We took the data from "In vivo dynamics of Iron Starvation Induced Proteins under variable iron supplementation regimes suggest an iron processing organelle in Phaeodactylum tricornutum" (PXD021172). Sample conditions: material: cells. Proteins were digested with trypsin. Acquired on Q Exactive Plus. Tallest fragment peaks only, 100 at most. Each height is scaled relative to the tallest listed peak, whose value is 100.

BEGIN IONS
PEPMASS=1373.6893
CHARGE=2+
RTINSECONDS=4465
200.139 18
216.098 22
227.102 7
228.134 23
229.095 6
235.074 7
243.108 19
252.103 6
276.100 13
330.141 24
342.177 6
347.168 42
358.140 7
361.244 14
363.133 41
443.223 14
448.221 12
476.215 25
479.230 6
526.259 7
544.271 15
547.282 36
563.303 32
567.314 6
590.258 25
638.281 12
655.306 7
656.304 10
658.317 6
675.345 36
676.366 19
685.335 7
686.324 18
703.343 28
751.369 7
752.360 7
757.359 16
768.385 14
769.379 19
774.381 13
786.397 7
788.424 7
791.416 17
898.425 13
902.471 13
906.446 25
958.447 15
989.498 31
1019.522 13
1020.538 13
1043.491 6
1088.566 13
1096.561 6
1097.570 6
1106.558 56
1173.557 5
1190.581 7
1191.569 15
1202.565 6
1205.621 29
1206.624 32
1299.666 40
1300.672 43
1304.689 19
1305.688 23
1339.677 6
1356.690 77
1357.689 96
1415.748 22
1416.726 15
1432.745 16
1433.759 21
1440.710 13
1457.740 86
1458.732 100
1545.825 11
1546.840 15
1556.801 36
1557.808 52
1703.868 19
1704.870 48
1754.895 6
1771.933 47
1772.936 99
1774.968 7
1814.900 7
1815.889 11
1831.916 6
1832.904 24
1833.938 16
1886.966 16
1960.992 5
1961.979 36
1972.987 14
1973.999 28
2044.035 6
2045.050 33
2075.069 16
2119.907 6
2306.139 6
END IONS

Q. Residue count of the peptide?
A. Its length is 25 residues.

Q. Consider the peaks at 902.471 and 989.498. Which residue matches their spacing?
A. The gap equals 87.027 and corresponds to serine (S), which has a residue mass of 87.032.

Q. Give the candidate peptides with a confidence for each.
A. TNNLTELEQFVTGPNVSNIQSIGDR
Estimated confidence: 99%

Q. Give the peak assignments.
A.
- y14 isotope, 1458.73
- y13 isotope, 1357.69
- y14, 1457.74
- y13, 1356.69
- y15 isotope, 1557.81
- y12 isotope, 1300.67
- y3, 347.17
- y12, 1299.67
- y15, 1556.80
- y6, 675.35
- y5, 547.28
- y9, 989.50
- b3, 330.14
- b2, 216.10
- y16, 1703.87
- b7-NH3, 769.38
- b5, 544.27
- b4, 443.22
- b7-H2O, 768.39
- y10, 1088.57
- y8, 902.47
- b8-NH3, 898.43
- y14-NH3, 1440.71
- y17-NH3 isotope, 1815.89
- y7, 788.42
- b5-H2O, 526.26
- b10, 1190.58
- b6-H2O, 655.31
- y17-NH3, 1814.90
- b7, 786.40
- b9, 1043.49
- y17, 1831.92
- internal-NNL, 342.18
- y6-NH3, 658.32
- y18, 1960.99
Likely interfering peptide: NISM(ox)QIASNPEIQVVSLDDISDLTK, 2+, precursor 1373.69. Ions: b2 228.13, y3 361.24, y5 563.30, b5 590.26, b6 703.34, b7 774.38, y7 791.42, y8 906.45, y9 1019.52, y10 1106.56, y11 1205.62, y12 1304.69, y13 1432.75, y16 1771.93, y19 2044.04